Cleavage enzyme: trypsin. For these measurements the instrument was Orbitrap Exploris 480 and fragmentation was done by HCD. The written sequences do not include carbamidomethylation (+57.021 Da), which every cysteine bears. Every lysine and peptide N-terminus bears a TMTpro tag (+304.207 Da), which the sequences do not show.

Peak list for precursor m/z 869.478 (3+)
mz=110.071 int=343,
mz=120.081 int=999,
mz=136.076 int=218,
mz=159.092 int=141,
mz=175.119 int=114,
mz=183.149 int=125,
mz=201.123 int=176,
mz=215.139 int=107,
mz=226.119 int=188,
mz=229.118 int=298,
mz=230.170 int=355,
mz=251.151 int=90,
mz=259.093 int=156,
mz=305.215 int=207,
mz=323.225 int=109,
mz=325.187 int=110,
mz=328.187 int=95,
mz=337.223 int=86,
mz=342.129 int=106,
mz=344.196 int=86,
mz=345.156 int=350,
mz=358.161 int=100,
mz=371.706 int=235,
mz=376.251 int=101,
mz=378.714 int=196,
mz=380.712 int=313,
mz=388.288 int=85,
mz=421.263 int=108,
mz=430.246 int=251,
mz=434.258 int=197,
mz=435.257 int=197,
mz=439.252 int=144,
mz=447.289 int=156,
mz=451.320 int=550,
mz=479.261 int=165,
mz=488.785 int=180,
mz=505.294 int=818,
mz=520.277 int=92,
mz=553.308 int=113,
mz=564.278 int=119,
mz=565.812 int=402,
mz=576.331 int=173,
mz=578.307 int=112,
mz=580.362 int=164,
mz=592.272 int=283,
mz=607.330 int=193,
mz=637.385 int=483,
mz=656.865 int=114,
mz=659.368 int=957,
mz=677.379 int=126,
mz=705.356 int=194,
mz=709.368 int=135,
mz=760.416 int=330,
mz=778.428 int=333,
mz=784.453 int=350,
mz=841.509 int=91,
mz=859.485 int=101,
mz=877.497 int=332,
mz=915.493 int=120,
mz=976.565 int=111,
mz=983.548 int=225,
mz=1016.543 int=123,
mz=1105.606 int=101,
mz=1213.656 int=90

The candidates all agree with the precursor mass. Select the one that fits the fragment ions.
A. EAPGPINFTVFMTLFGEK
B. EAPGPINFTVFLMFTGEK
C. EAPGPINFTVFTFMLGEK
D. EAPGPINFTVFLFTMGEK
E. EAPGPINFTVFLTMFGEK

Option E, EAPGPINFTVFLTMFGEK. Counting the matched b and y ions gives 8 for A, 8 for B, 7 for C, 8 for D and 10 for E.

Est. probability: 99%
Identified fragments: 120.081: immonium F, 226.119: internal APG, 305.215: cleaved tag, 325.187: internal PIN, 434.258: b1, 451.320: y1, 479.261: internal PGPIN, 505.294: b2, 580.362: y2, 637.385: y3, 659.368: b4, 784.453: y4, 915.493: y5, 983.548: b7, 1016.543: y6, 1213.656: b9-H2O